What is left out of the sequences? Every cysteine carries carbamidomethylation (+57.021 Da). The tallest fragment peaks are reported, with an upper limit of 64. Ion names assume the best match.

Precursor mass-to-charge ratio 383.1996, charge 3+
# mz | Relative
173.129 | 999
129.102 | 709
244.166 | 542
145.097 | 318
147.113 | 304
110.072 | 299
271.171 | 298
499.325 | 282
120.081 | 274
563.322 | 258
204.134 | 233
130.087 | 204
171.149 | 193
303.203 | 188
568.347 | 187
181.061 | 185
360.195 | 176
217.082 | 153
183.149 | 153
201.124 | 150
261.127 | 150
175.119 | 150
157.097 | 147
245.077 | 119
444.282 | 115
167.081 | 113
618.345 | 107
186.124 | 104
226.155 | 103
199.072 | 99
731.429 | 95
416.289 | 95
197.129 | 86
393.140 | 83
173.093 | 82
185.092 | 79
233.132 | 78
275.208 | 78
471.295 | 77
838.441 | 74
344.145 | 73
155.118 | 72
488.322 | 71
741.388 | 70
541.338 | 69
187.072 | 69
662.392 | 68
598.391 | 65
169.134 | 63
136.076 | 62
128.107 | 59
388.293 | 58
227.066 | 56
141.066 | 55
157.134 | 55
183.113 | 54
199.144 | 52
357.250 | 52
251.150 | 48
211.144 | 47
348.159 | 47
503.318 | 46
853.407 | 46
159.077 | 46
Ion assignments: 147.113 is y1, 275.208 is y2, 388.293 is y3, 503.318 is y4, 618.345 is y5, 731.429 is y6, 173.093 is b2, 129.102 is y1-H2O, 130.087 is y1-NH3, 145.097 is a2
Possible sequences:
  TADEIDDLKK [fairly confident]
Modifications: none
Precursor mass error: +0.1 ppm
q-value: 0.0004
Measured neutral mass: 1146.577 Da

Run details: Species in the dataset: Spodoptera frugiperda and Trichoplusia ni. Conditions of this sample: strain: Sf21; material: cells; extract: tryptic peptides, high pH reversed-phase prefractionated; method: MaxQuant Andromeda peak list, HCD FTMS. Enzyme used for proteolysis: trypsin. Processing: isotope clusters collapsed and converted to charge 1; other peaks left as measured.